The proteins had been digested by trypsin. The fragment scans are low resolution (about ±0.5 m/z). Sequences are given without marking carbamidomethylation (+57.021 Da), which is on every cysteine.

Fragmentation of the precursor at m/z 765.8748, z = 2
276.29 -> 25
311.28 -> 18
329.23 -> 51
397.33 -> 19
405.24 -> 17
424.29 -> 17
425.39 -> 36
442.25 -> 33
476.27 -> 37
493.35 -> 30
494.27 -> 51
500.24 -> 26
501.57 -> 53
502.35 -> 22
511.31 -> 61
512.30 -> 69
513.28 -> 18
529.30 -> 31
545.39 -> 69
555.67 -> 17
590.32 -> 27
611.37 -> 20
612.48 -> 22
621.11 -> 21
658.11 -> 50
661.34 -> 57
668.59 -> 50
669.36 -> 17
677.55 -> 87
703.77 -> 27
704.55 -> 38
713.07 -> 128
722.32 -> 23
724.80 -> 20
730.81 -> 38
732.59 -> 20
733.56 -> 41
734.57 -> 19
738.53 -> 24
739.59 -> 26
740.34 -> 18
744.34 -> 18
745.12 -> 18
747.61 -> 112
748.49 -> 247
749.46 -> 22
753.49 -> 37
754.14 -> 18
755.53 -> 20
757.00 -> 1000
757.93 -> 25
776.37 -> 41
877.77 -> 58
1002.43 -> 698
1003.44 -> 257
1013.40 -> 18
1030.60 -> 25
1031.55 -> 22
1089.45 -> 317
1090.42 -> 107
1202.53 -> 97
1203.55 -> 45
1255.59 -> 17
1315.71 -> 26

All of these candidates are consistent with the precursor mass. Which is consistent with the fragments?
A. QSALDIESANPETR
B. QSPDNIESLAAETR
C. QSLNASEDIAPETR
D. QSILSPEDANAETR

Candidate D, QSILSPEDANAETR.

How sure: 0.99
Peak annotations: y2 (276.29) | b3 (329.23) | y3 (405.24) | b4-H2O (424.29) | b4 (442.25) | y4 (476.27) | b5-H2O (511.31) | b5-NH3 (512.30) | b5-NH3+i (513.28) | b5 (529.30) | y10^2 (545.39) | y5 (590.32) | y6 (661.34) | b7 (755.53) | precursor-H2O^2 (757.00) | y7 (776.37) | y9 (1002.43) | y9+i (1003.44) | y10 (1089.45) | y10+i (1090.42) | y11 (1202.53) | y11+i (1203.55) | b12 (1255.59) | y12 (1315.71)